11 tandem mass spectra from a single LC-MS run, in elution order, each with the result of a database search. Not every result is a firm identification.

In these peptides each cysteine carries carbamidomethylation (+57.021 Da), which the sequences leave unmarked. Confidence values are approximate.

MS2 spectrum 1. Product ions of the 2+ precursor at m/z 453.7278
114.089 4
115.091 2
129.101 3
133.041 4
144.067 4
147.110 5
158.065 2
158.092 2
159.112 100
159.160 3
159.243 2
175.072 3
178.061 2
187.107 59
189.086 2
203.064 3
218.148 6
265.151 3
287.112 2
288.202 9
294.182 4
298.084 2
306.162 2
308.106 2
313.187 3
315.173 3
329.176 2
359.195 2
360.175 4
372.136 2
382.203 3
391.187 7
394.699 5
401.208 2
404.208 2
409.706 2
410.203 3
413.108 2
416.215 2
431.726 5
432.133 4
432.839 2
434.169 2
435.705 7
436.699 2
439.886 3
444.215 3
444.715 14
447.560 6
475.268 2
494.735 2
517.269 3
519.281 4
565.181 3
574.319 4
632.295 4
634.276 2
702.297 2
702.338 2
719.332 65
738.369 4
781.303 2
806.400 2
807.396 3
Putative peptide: no confident match
Precursor neutral mass: 905.441 Da

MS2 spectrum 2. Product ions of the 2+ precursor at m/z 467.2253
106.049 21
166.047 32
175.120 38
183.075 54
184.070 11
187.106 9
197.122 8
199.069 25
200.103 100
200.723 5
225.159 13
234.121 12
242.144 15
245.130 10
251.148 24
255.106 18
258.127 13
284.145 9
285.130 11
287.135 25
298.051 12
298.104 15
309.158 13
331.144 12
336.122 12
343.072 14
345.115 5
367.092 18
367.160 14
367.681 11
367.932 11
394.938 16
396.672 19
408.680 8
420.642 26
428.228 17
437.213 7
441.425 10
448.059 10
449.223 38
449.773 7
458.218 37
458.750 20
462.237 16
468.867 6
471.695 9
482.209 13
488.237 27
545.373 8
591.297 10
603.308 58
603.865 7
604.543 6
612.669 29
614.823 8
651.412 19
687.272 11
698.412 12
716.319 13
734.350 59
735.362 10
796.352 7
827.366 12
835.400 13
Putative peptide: unassigned
Precursor neutral mass: 932.436 Da

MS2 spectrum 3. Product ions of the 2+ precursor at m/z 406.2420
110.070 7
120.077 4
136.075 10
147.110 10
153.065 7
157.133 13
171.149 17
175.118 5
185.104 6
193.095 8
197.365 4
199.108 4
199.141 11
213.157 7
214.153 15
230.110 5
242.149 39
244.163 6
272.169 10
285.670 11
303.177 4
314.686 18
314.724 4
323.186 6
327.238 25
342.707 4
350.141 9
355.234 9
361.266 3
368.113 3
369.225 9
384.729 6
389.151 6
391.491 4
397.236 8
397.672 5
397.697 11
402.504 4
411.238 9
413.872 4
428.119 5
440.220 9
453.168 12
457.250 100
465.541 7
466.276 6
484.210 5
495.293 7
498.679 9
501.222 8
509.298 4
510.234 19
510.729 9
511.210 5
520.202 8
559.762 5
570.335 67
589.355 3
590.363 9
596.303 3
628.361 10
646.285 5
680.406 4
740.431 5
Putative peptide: AGLLGQPR, very high, 99%
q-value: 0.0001; Source protein: Mitochondrial import inner membrane translocase subunit Tim9 (TIMM9, Q9Y5J7); Location: 82-89; Precursor neutral mass: 810.469 Da
Assigned peaks: 175.118 (y1+), 214.153 (a3+), 242.149 (b3+), 272.169 (y2+), 285.670 (y5++), 327.238 (a4+), 355.234 (b4+), 397.236 (precursor-H2O++), 440.220 (y4-NH3+), 457.250 (y4+), 570.335 (y5+), 740.431 (y7+)

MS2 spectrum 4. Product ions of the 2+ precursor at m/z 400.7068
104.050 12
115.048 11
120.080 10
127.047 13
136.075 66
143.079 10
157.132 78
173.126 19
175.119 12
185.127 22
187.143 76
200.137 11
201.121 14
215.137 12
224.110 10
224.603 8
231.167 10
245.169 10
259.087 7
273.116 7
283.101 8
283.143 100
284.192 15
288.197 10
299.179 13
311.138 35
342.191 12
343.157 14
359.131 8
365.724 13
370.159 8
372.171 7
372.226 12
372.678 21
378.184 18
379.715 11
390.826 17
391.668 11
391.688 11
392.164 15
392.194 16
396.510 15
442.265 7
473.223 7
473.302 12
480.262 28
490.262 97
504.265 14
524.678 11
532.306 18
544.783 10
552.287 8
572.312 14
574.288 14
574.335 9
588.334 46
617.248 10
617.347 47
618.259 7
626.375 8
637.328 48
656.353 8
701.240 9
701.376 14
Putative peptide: not identified
Precursor neutral mass: 799.399 Da

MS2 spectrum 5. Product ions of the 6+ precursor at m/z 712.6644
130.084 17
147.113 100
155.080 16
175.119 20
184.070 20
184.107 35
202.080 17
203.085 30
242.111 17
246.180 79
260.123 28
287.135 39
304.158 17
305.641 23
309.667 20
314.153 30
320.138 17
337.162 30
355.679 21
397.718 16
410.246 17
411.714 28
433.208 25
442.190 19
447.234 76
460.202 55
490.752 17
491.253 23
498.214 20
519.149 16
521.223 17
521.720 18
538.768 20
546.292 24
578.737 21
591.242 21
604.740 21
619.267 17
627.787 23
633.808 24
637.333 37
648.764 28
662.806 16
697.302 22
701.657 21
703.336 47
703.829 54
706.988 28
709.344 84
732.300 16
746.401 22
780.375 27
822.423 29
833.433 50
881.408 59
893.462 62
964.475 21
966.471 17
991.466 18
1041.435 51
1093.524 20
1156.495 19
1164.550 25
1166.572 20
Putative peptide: unassigned
Precursor neutral mass: 4269.943 Da
Seems to contain ions of: TGTAEMSSILEER, 2+, precursor 712.34. Ions: 175.119 (y1+), 260.123 (b3+), 433.208 (y3+), 460.202 (b5+), 546.292 (y4+), 591.242 (b6+), 746.401 (y6+), 833.433 (y7+), 964.475 (y8+), 1093.524 (y9+), 1164.550 (y10+)

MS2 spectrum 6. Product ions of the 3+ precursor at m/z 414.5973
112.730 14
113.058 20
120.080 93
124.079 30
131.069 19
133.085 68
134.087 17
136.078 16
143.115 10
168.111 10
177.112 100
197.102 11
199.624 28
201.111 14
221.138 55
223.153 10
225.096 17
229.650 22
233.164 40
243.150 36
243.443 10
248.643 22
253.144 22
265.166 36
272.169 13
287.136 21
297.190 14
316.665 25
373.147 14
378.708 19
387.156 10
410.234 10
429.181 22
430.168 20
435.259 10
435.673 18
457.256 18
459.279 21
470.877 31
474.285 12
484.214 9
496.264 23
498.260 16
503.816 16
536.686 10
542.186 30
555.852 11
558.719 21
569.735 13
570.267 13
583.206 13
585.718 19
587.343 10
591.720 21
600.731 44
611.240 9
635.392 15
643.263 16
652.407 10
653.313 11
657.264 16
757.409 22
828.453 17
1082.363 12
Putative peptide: none found
Precursor neutral mass: 1240.770 Da

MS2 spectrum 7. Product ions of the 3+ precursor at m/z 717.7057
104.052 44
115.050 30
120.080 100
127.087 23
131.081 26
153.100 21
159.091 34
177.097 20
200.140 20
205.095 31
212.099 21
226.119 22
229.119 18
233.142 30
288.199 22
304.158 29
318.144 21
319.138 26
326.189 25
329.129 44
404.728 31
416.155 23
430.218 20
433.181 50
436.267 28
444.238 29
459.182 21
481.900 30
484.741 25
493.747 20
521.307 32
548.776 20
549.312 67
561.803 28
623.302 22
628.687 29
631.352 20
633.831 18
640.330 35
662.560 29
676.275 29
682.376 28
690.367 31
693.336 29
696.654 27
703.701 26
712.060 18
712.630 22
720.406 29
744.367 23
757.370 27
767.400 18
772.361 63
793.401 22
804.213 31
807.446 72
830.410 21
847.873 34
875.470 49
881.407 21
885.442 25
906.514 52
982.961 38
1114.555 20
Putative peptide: not identified
Precursor neutral mass: 2150.095 Da

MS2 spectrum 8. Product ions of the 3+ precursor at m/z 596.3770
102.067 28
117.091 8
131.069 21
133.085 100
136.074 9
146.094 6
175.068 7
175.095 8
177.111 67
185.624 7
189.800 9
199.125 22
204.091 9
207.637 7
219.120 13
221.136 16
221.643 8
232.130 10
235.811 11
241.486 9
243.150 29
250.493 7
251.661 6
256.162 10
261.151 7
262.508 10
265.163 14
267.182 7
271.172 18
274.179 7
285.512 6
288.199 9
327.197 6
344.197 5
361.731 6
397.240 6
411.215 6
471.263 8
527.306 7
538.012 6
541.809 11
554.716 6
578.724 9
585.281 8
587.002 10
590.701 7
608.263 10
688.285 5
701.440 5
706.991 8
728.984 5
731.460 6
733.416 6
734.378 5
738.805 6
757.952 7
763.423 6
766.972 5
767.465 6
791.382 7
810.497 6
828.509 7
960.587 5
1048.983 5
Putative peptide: no confident match
Precursor neutral mass: 1786.109 Da

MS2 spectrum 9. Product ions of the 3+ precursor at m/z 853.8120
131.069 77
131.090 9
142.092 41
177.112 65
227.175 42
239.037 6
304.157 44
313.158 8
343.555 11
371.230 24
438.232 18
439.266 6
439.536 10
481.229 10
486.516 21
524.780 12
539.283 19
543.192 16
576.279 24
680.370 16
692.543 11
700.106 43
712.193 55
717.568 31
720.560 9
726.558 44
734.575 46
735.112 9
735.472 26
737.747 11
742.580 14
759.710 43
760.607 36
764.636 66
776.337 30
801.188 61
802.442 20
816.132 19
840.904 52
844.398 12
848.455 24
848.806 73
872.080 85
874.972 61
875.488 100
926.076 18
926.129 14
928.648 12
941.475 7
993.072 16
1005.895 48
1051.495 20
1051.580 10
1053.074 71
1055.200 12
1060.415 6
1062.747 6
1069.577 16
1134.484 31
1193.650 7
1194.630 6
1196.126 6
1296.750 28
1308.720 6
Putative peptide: unidentified
Precursor neutral mass: 2558.414 Da

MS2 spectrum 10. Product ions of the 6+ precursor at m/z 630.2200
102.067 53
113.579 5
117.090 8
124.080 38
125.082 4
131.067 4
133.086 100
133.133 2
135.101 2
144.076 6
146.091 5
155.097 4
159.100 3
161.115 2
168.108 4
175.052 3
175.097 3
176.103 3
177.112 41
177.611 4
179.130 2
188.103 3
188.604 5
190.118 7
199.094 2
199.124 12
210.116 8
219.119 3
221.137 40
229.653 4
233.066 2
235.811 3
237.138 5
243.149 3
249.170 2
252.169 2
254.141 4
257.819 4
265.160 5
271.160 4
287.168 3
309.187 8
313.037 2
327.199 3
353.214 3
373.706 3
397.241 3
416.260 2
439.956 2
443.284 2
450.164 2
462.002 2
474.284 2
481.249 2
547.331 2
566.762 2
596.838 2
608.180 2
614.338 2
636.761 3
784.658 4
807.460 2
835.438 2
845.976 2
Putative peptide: unidentified
Precursor neutral mass: 3775.276 Da

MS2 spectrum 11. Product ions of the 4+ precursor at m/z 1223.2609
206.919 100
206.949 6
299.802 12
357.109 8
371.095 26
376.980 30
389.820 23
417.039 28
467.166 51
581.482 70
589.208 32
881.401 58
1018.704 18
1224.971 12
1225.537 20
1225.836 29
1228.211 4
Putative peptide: no confident match
Precursor neutral mass: 4889.014 Da

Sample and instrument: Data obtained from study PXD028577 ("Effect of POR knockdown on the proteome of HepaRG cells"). Sample from Homo sapiens. The sample: strain: HepaRG; material: differentiated HepaRG cells; genotype: vector control. Proteins were cut into peptides with trypsin. Tandem mass spectra were obtained on 6550 iFunnel Q-TOF LC/MS.